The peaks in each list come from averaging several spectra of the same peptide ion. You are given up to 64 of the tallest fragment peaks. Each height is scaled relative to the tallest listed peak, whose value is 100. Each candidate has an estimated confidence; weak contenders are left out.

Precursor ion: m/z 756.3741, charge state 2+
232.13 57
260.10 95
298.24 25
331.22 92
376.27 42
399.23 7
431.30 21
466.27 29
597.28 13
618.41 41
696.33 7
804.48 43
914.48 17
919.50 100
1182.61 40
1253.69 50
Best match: VC[Carbamidomethyl]AYVDSVELATGK
Assignment confidence: high, 90%
Chemical formula: C65H106N16O23S; Explained intensity: 74%; Organism: Escherichia coli; Stretches of unproven order: V1-C2, Y4-V5, S7-V8, E9-L10, A11-K14
Ion assignments:
232.13  a2
260.10  b2
331.22  b3
376.27  y4
466.27  a4
618.41  y6
804.48  y8
919.50  y9

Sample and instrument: The biological source of the sample is Escherichia coli. Fragmentation by HCD. Fragment m/z values are accurate only to about 0.5.